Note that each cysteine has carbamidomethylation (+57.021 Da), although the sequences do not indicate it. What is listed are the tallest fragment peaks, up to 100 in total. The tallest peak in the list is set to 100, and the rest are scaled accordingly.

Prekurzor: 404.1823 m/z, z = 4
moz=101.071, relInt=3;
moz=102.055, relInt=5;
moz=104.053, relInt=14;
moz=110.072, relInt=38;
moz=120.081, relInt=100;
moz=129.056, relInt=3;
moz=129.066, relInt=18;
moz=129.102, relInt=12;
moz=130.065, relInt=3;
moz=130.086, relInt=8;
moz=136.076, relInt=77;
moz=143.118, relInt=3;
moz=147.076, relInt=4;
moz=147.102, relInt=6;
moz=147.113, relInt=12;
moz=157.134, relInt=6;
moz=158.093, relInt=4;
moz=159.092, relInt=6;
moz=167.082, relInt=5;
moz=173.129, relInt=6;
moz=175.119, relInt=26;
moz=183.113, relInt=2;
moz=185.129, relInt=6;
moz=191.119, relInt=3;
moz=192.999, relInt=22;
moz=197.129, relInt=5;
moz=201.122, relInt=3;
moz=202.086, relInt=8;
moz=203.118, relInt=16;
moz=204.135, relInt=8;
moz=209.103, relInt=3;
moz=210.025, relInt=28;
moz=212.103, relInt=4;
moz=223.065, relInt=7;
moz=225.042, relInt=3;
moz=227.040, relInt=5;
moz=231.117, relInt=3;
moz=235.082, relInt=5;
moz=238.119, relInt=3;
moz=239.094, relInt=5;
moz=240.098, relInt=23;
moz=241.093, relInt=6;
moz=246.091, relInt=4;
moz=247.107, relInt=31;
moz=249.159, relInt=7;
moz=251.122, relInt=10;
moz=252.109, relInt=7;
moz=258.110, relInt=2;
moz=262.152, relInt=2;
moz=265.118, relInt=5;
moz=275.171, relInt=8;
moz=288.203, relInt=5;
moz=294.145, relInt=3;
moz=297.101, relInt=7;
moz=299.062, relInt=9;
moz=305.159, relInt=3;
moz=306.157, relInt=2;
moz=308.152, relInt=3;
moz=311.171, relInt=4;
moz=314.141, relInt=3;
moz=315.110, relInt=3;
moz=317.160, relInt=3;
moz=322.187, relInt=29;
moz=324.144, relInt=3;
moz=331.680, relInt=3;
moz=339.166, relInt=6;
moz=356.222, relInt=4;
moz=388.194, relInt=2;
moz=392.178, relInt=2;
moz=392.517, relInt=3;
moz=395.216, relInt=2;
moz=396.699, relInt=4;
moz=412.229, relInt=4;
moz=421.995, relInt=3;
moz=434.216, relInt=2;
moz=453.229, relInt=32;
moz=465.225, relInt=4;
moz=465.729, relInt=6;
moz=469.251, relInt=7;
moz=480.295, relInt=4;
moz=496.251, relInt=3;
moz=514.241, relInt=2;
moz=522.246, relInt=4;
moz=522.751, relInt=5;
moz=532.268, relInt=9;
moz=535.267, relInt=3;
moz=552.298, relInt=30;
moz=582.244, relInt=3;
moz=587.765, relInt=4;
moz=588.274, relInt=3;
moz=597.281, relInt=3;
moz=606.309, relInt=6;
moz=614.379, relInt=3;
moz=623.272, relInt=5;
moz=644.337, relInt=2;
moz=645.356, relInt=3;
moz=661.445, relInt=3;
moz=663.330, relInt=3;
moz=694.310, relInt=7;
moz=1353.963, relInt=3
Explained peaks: 102.055 = a1 | 104.053 = imm. M | 110.072 = imm. H | 120.081 = imm. F | 129.102 = y1-H2O | 130.086 = y1-NH3 | 136.076 = imm. Y | 147.113 = y1 | 159.092 = imm. W | 204.135 = y2 | 265.118 = a2 | 275.171 = y3 | 392.178 = y10(3+) | 396.699 = y7(2+) | 412.229 = y4 | 465.225 = y8(2+) | 469.251 = y5 | 522.246 = y9(2+) | 522.751 = y9(2+) 13C | 587.765 = y10(2+) | 606.309 = y6
Proposed sequence: EYFMNHWHGHAGK, probability 0.99
Mods: none | Molecular formula: C74H96N22O18S | Monoisotopic mass: 1612.6994 Da | Mass error: +0.5 ppm | Bond coverage: 10 of 12 | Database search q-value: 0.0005 | Neutral mass: 1612.700 Da

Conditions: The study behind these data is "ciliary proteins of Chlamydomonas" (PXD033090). The sample comes from Chlamydomonas reinhardtii. Sample details: strain: 21gr (CC-1690, mt+); genotype: wild type; material: cilia. Cleavage enzyme: trypsin. Mass spectrometer: Q Exactive HF. Fragmentation method: HCD.